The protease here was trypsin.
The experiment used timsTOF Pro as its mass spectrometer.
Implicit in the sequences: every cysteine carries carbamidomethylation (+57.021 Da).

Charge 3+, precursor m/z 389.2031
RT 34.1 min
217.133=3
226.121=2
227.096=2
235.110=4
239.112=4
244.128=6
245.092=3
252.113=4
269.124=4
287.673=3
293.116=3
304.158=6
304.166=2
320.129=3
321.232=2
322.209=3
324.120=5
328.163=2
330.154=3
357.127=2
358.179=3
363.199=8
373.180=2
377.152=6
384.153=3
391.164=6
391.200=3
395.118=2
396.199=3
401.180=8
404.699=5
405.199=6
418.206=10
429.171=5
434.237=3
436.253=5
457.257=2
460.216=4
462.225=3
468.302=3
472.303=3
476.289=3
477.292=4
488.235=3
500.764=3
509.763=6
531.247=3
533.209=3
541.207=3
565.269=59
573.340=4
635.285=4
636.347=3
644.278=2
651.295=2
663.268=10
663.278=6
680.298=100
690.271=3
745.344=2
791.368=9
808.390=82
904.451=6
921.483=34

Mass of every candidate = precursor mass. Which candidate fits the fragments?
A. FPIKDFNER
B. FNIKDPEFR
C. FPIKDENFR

Candidate A, FPIKDFNER.

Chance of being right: 0.99
Ion assignments:
m/z 217.133: a2
m/z 244.128: internal KD
m/z 304.158: y2
m/z 401.180: y3-NH3
m/z 404.699: y6^2+
m/z 418.206: y3
m/z 468.302: b4-H2O
m/z 500.764: y8-H2O^2+
m/z 509.763: y8^2+
m/z 565.269: y4
m/z 663.278: y5-NH3
m/z 680.298: y5
m/z 791.368: y6-NH3
m/z 808.390: y6
m/z 904.451: y7-NH3
m/z 921.483: y7